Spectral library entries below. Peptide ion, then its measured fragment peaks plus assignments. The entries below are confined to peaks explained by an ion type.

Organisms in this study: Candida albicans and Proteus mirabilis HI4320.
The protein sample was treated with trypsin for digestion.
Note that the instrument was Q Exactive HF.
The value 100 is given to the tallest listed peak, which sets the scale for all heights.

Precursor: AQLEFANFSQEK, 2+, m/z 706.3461
120.081 22 imm(F)
129.102 9 y1-H2O
130.086 5 y1-NH3
147.113 7 y1
172.108 6 a2
183.076 46 b2-NH3
186.087 8 internal AN
191.117 3 internal FA-CO
200.103 100 b2
215.139 10 internal LE-CO
216.097 6 internal SQ
219.112 6 internal FA
225.123 5 internal LE-H2O
234.123 4 internal NF-CO
243.133 15 internal LE
249.122 4 internal EF-CO
258.144 8 y2-H2O
262.118 8 internal NF
276.155 6 y2
277.115 4 internal EF
313.185 13 b3
333.155 12 internal FAN
345.142 5 internal SQE
386.202 10 y3-H2O
387.187 13 y3-NH3
390.199 5 internal LEF
404.213 6 y3
474.219 3 y4-NH3
491.245 29 y4
638.313 15 y5
735.326 4 y6-NH3
752.358 14 y6
806.359 4 y7-NH3
823.392 18 y7
970.460 18 y8
1099.497 8 y9
1212.589 8 y10
Est. probability: 99%

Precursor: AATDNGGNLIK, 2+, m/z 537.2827
129.102 75 y1-H2O
130.086 74 y1-NH3
143.082 79 b2
147.113 100 y1
229.094 31 internal NGG
244.130 14 b3
260.197 52 y2
285.154 15 internal GNL
343.136 22 internal NGGN
373.281 21 y3
487.327 12 y4
544.344 11 y5
601.370 62 y6
683.275 15 b8-H2O
698.380 23 y7-NH3
715.411 66 y7
830.437 56 y8
931.484 25 y9
Est. probability: 99%

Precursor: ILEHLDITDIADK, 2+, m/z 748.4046
129.103 92 y1-H2O
130.086 85 y1-NH3
147.113 100 y1
199.181 75 a2
227.175 47 b2
262.140 78 y2
330.166 37 internal DIT
333.178 96 y3
366.179 26 internal HLD
380.192 34 internal LEH
446.260 71 y4
465.281 35 a4
493.276 58 b4
662.340 32 y6
721.385 52 b6
890.438 58 y8
1003.524 48 y9
1050.539 45 b9
Est. probability: 99%

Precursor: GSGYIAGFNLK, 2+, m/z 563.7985
120.081 42 imm(F)
127.050 10 b2-H2O
129.102 26 y1-H2O
130.086 10 y1-NH3
136.076 100 imm(Y)
145.061 4 b2
147.113 16 y1
184.071 21 b3-H2O
242.150 6 internal IAG
260.197 18 y2
276.133 5 internal AGF
319.140 29 internal GFN
347.134 6 b4-H2O
357.215 7 y3-NH3
374.239 11 y3
390.176 13 internal AGFN
432.223 6 internal GFNL
521.306 5 y4
578.332 20 y5
649.367 31 y6
762.449 13 y7
Est. probability: 99%

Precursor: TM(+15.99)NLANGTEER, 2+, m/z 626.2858
158.092 15 y1-NH3
175.118 53 y1
185.092 21 b2-CH4SO
249.090 84 b2
262.086 12 internal M(+15.99)N
299.134 23 b3-CH4SO
304.162 45 y2
345.121 11 b3-H2O
363.132 42 b3
476.215 9 b4
591.272 32 y5
705.316 63 y6
776.352 100 y7
889.435 32 y8
986.446 15 y9-NH3
1003.477 63 y9
Est. probability: 99%